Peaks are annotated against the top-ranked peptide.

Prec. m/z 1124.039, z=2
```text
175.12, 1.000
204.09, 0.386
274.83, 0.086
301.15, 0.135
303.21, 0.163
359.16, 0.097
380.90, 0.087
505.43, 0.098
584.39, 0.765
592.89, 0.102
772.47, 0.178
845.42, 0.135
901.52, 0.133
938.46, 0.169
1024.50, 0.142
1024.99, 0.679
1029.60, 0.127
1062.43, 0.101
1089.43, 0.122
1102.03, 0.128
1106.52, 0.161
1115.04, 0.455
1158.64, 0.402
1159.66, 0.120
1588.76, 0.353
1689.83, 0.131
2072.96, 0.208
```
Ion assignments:
175.12  y1
301.15  b3
303.21  y2
359.16  internal TAGE
584.39  y5
772.47  y7
845.42  y15 2+
901.52  y8
938.46  y17 2+
1024.50  y19 2+
1029.60  y9
1089.43  b11
1115.04  precursor-H2O 2+
1158.64  y10
1588.76  y14
1689.83  y15
2072.96  b20
Leading candidate: AQTAGETGEEDEKESTPALKR
P(correct): 0.99
Modifications: none
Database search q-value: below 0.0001
Precursor neutral mass: 2246.063 Da
Order taken from the database: A1-Q2, G5-E6, G8-D11, S15-T16, P17-L19

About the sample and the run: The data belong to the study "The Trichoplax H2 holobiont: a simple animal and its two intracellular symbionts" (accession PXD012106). The sample originates from Trichoplax sp. H2. Sample conditions: material: whole animals. The protease here was trypsin. The instrument was Q Exactive, and the fragmentation method was HCD.